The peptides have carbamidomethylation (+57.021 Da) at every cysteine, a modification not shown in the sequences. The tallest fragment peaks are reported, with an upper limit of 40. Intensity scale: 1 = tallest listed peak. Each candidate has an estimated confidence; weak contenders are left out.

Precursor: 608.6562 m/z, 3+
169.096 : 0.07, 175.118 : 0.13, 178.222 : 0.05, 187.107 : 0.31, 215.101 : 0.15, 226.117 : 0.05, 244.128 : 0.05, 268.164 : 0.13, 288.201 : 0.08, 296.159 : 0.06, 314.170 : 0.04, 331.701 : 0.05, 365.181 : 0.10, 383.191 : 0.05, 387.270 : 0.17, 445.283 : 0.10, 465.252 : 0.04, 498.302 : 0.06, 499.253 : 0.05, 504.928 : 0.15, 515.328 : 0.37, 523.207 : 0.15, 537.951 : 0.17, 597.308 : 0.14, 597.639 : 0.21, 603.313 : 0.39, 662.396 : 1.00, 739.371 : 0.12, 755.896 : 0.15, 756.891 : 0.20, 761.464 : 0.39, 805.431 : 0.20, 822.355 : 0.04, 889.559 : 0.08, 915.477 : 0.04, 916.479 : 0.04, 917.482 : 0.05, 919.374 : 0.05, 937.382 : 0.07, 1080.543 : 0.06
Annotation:
| m/z | ion |
|---|---|
| 175.118 | y1 |
| 288.201 | y2 |
| 387.270 | y3 |
| 515.328 | y4 |
| 662.396 | y5 |
| 331.701 | y5^2+ |
| 761.464 | y6 |
| 889.559 | y7 |
| 445.283 | y7^2+ |
| 755.896 | y13^2+ |
| 805.431 | y14^2+ |
| 215.101 | b2 |
| 314.170 | b3 |
| 499.253 | b5 |
| 498.302 | y4-17 |
| 296.159 | b3-18 |
| 187.107 | a2 |
| 244.128 | int DK |
Shortlist:
1) DVVGQEGLDKVFQVLR + a sodium ion in place of a proton (+21.982 Da) (site open) 90%

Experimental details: Taxonomy: Mycolicibacterium smegmatis. Sample details: material: cells; genotype: CarD-FLAG; treatment: anhydrotetracycline induction; dose: 1 ng/mL anhydrotetracycline; time: exponential phase (6 h); medium: Middlebrook 7H9 with 0.2% glycerol and 0.05% Tween 80; extract: anti-FLAG immunoprecipitation eluate. Cleavage enzyme: trypsin. Recorded with HCD fragmentation (instrument: Orbitrap Fusion Lumos).